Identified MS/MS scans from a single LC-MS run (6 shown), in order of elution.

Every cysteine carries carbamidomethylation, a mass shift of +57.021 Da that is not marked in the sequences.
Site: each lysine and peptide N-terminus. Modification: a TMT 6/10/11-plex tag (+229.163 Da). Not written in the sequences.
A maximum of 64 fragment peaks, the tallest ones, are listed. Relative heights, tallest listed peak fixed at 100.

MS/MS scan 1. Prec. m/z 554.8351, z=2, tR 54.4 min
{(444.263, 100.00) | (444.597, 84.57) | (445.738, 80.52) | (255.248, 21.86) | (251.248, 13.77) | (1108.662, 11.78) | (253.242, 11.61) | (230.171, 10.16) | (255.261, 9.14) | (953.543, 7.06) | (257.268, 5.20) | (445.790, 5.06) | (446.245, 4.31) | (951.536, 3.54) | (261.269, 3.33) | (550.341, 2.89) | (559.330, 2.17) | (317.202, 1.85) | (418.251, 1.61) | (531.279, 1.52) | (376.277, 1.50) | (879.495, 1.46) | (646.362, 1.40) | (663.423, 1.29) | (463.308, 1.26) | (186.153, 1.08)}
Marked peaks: 550.341 (y4), 663.423 (y5), 317.202 (b1), 446.245 (b2), 559.330 (b3), 418.251 (a2), 1108.662 (precursor), 230.171 (whole tag)
Possible peptides:
1. SEIIYVR, probability 90%
Calculated monoisotopic mass: 1107.6491 Da | Intensity explained: 9% | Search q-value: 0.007

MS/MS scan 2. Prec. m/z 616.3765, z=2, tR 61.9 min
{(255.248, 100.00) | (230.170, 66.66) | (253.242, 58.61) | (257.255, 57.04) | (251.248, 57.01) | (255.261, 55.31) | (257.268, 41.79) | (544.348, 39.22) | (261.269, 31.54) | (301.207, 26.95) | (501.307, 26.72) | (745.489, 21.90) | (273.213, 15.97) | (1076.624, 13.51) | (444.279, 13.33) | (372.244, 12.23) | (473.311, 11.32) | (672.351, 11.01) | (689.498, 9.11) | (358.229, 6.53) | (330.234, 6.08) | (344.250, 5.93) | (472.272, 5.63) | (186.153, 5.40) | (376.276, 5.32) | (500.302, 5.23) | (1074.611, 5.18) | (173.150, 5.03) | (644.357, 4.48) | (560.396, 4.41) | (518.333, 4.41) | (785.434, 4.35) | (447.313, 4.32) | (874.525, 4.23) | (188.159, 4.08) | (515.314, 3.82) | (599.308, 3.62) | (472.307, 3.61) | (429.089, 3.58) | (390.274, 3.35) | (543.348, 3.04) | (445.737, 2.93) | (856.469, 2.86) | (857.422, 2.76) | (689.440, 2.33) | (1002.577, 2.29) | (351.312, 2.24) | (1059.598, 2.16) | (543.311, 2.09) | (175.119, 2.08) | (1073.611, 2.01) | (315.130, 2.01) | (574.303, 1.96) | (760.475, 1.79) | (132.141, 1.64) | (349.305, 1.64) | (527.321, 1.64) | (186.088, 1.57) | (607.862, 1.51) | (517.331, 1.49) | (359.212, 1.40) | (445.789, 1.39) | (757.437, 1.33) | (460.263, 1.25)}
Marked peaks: 376.276 (y1), 447.313 (y2), 560.396 (y3), 689.440 (y4), 760.475 (y5), 874.525 (y6), 358.229 (b1), 472.272 (b2), 543.311 (b3), 672.351 (b4), 785.434 (b5), 856.469 (b6), 330.234 (a1), 444.279 (a2), 515.314 (a3), 644.357 (a4), 757.437 (a5), 607.862 (precursor-NH3(2+)), 230.170 (whole tag)
Possible peptides:
1. QNAELAK, probability 90%
Calculated monoisotopic mass: 1230.7338 Da | Intensity explained: 19% | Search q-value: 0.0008

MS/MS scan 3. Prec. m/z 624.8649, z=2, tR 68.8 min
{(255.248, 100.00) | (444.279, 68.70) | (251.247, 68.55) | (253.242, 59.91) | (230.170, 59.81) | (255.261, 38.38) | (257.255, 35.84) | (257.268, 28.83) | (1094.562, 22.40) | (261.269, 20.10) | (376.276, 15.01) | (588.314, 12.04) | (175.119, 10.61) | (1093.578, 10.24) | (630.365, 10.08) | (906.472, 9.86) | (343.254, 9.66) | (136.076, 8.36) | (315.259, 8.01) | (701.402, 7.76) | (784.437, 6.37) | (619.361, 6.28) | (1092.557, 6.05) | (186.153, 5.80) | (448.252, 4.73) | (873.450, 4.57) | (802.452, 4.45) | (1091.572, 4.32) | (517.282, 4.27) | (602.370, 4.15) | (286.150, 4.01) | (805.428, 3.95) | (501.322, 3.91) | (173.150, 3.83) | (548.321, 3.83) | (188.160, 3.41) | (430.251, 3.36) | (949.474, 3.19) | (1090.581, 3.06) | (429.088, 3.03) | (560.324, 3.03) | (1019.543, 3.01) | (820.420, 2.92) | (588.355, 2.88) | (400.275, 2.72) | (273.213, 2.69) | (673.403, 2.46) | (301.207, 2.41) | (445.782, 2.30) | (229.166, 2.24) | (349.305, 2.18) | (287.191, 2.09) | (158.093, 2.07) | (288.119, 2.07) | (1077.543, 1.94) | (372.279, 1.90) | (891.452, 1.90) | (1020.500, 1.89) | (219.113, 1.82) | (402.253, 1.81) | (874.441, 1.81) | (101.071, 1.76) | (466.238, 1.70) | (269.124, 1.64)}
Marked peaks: 376.276 (y1), 548.321 (y3), 619.361 (y4), 805.428 (y6), 906.472 (y7), 343.254 (b1), 501.322 (b3), 630.365 (b4), 701.402 (b5), 873.450 (b7), 315.259 (a1), 602.370 (a4), 673.403 (a5), 230.170 (whole tag)
Possible peptides:
1. LTGEAGDK, probability 90%
Calculated monoisotopic mass: 1247.7127 Da | Intensity explained: 20% | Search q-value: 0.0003

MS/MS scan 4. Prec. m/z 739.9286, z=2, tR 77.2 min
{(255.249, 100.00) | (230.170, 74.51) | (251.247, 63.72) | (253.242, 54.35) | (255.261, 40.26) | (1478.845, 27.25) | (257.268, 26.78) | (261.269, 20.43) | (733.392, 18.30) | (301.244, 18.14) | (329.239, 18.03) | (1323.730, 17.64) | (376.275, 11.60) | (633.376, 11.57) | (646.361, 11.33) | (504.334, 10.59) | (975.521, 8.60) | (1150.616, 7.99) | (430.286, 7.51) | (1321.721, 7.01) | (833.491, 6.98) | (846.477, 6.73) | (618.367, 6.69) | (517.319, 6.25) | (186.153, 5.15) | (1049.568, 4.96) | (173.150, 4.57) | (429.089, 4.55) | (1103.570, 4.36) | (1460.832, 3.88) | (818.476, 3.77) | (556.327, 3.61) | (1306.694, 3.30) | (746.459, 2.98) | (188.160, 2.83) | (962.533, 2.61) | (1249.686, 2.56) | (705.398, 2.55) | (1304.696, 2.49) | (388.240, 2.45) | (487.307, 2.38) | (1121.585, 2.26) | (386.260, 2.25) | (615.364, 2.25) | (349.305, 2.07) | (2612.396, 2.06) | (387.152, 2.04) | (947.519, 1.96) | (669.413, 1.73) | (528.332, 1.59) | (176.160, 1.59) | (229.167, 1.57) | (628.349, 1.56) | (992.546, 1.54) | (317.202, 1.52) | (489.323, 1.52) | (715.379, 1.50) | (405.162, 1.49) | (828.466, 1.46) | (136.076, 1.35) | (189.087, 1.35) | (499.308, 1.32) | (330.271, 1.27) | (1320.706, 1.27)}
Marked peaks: 376.275 (y1), 504.334 (y2), 633.376 (y3), 746.459 (y4), 833.491 (y5), 962.533 (y6), 1049.568 (y7), 1150.616 (y8), 329.239 (b1), 430.286 (b2), 517.319 (b3), 646.361 (b4), 733.392 (b5), 846.477 (b6), 975.521 (b7), 1103.570 (b8), 487.307 (y2-NH3), 615.364 (y3-H2O), 499.308 (b3-H2O), 628.349 (b4-H2O), 715.379 (b5-H2O), 828.466 (b6-H2O), 301.244 (a1), 489.323 (a3), 618.367 (a4), 705.398 (a5), 818.476 (a6), 947.519 (a7), 1478.845 (precursor), 405.162 (int(TSES)), 230.170 (whole tag)
Possible peptides:
1. VTSESIEQK, probability 99%
Calculated monoisotopic mass: 1477.8394 Da | Intensity explained: 42% | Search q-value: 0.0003

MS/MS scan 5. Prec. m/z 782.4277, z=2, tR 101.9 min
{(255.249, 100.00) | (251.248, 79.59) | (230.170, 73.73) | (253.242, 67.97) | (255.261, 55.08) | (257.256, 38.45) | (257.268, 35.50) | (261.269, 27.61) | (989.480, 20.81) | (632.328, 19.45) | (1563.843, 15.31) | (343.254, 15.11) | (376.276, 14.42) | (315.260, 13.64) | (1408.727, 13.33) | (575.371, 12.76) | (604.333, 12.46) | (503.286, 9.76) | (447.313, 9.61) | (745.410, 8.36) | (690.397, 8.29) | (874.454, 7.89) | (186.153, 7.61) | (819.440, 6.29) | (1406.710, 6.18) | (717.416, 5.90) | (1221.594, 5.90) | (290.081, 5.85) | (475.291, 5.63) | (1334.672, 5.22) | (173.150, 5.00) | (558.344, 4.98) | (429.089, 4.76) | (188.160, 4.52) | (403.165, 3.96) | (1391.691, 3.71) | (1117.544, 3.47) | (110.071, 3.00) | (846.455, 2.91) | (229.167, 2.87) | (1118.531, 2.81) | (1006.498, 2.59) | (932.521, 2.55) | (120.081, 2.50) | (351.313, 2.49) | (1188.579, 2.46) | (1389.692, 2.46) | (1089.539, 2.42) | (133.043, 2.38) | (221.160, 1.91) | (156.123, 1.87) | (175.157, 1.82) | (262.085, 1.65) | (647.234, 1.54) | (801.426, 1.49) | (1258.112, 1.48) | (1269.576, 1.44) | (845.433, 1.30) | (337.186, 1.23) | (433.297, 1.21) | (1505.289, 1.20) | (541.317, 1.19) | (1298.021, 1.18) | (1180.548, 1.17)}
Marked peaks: 376.276 (y1), 447.313 (y2), 575.371 (y3), 690.397 (y4), 819.440 (y5), 932.521 (y6), 1221.594 (y8), 343.254 (b1), 503.286 (b2), 632.328 (b3), 745.410 (b4), 874.454 (b5), 989.480 (b6), 1117.544 (b7), 1188.579 (b8), 558.344 (y3-NH3), 337.186 (y4-NH3(2+)), 801.426 (y5-H2O), 315.260 (a1), 475.291 (a2), 604.333 (a3), 717.416 (a4), 846.455 (a5), 1089.539 (a7), 1563.843 (precursor), 403.165 (int(CEL)), 133.043 (C(cam) immonium), 230.170 (whole tag)
Possible peptides:
1. LCELEDQAK, probability 99%
Calculated monoisotopic mass: 1562.8380 Da | Intensity explained: 37% | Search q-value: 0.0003

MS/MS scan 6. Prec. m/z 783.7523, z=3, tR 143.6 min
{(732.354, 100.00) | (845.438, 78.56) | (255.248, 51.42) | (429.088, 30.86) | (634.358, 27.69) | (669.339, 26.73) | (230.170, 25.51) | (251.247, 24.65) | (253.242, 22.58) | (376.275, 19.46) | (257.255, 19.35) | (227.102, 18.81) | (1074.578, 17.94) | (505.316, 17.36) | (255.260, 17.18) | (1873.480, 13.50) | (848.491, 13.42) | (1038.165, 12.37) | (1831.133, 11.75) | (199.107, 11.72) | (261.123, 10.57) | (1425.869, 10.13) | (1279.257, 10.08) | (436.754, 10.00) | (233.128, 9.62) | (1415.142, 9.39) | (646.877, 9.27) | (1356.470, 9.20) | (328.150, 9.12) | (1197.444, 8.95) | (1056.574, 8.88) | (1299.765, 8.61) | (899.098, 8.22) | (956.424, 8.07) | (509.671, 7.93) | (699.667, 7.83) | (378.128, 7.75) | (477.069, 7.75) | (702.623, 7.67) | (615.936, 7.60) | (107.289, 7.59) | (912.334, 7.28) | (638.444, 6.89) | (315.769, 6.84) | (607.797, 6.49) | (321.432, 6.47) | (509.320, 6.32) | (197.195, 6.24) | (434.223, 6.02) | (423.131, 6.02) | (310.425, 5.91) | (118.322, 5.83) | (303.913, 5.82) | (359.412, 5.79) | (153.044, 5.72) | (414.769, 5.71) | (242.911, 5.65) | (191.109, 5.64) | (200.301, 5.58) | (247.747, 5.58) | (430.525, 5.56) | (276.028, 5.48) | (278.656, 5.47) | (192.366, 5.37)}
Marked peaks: 376.275 (y1), 505.316 (y2), 634.358 (y3), 848.491 (y5), 1074.578 (y7), 732.354 (b5), 845.438 (b6), 1056.574 (y7-H2O), 328.150 (int(PET)), 230.170 (whole tag)
Possible peptides:
1. ICGGDLPYVAPETLEEK, probability 90%
Calculated monoisotopic mass: 2348.2339 Da | Intensity explained: 36% | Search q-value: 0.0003

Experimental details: Sample source (organism): Cyprinodon variegatus. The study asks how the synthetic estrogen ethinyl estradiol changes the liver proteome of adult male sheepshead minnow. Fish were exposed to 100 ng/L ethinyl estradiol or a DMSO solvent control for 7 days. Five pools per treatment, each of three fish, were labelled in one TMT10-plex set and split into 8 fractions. Sample conditions: run type: fraction series; material: liver; sex: male; TMT mix: 5 ethinyl estradiol 100 ng/L pools and 5 solvent control (DMSO) pools; time: 7 days exposure. Protein cleavage by trypsin. Instrument | LTQ Orbitrap Elite.